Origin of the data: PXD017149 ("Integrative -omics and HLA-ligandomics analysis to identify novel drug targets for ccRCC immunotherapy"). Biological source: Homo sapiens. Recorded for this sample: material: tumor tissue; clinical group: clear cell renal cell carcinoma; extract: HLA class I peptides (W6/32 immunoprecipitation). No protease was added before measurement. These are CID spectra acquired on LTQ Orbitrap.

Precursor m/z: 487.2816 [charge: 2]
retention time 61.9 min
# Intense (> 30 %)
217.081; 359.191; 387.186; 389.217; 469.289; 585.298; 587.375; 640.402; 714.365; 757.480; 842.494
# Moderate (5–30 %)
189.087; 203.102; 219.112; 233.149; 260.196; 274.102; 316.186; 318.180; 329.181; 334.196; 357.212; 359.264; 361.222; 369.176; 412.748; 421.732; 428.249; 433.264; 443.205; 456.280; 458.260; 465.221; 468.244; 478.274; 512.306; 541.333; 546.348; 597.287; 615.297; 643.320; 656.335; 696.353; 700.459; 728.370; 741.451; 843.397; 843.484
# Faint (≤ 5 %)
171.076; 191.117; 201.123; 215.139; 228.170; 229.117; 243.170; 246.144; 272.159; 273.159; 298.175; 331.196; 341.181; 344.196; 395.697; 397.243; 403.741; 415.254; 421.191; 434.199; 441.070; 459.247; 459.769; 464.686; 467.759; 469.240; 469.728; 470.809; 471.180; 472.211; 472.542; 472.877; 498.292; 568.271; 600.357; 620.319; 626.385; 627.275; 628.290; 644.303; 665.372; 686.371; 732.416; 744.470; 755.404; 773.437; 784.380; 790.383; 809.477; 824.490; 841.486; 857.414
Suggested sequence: SEGIVEVKL
How sure: 99%
Could also be: nothing close
Modifications: none
Precursor mass error: -0.5 ppm
From protein: Complement factor I (CFI, P05156)
Residues: 123-131
Residues the ladder does not order: S1-E2, V5-E6
Marked peaks: 260.196 y2, 359.264 y3, 587.375 y5, 700.459 y6, 757.480 y7, 217.081 b2, 274.102 b3, 387.186 b4, 615.297 b6, 714.365 b7, 421.732 b8 2+, 243.170 y2-NH3, 369.176 b4-H2O, 468.244 b5-H2O, 597.287 b6-H2O, 696.353 b7-H2O, 189.087 a2, 359.191 a4, 686.371 a7, 478.274 prec-H2O 2+, 357.212 internal EVK, 456.280 internal VEVK
Probable co-eluting peptide: KLGEIVTTI, charge 2, m/z 487.30; its peaks: 233.149 y2, 334.196 y3, 428.249 b4, 433.264 y4, 541.333 b5, 546.348 y5, 640.402 b6, 732.416 y7, 741.451 b7, 842.494 b8